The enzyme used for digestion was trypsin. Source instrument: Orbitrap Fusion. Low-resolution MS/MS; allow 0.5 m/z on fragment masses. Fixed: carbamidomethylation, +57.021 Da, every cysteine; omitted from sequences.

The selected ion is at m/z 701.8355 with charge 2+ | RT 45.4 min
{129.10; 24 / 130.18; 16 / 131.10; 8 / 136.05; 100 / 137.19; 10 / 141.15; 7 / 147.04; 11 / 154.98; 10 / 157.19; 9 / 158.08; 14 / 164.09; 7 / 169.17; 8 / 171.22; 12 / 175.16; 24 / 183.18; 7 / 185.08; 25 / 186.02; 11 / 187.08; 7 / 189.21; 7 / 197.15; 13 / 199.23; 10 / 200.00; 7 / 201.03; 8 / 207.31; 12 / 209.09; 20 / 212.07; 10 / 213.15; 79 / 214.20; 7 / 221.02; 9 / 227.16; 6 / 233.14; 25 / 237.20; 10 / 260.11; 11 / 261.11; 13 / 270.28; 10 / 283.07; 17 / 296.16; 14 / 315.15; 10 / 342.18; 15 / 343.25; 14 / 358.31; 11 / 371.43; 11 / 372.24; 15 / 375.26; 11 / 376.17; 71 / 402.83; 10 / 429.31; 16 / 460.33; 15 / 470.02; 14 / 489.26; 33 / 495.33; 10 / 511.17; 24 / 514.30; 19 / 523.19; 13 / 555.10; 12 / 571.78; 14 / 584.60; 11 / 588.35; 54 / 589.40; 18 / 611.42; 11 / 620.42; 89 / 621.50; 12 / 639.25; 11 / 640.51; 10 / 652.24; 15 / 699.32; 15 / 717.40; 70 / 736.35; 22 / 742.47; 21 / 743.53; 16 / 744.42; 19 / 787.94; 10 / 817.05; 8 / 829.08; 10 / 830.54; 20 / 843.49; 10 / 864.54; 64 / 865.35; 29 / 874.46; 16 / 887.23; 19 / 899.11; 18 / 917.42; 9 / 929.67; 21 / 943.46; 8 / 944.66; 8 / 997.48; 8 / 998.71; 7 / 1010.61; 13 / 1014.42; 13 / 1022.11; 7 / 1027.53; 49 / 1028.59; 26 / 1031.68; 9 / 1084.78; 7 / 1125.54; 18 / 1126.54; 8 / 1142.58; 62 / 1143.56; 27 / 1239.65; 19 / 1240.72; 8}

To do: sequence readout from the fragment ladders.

Precursor m/z 701.8355 at 2+ works out to 1401.656 Da neutral mass.

Take water plus a proton (19.018) as the start and read the y series from the C-terminus:
y1 147.04: +128.02 = K/Q
y? 489.26: +342.22 = perhaps R + W (order unknown)
y? 588.35: +99.09 = V
y? 717.40: +129.05 = E
y? 864.54: +147.14 = F
y? 1027.53: +162.99 = Y
y? 1142.58: +115.05 = D
y? 1239.65: +97.07 = P
How far from the last y ion to MH+? 163.01 = Y

b series, read from the N-terminus, starting from a proton (1.007):
b2 261.11: +260.10 = perhaps E + M, or F + L/I, or L/I + M(+15.99), or P + Y (order unknown)
b3 376.17: +115.06 = D

Putting the steps together: YPDYFEV<gap 342.22>(K/Q). This is not a full sequence.

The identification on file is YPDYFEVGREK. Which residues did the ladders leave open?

The gap of 342.22 is GRE, calculated 342.165.
The whole peptide comes to 1401.656 Da, against 1401.656 measured.

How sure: very likely
Lower-ranked matches: YPDFYEVGREK (long shot)
Interpreted peaks (first sequence): 129.10: y1-H2O, 147.04: y1, 233.14: a2, 261.11: b2, 376.17: b3, 489.26: y4, 511.17: a4, 514.30: y8^2, 571.78: y9^2, 588.35: y5, 589.40: y5 13C, 620.42: y10^2, 717.40: y6, 864.54: y7, 865.35: y7 13C, 943.46: a8, 1027.53: y8, 1028.59: y8 13C, 1125.54: y9-NH3, 1126.54: y9-NH3 13C, 1142.58: y9, 1143.56: y9 13C, 1239.65: y10, 1240.72: y10 13C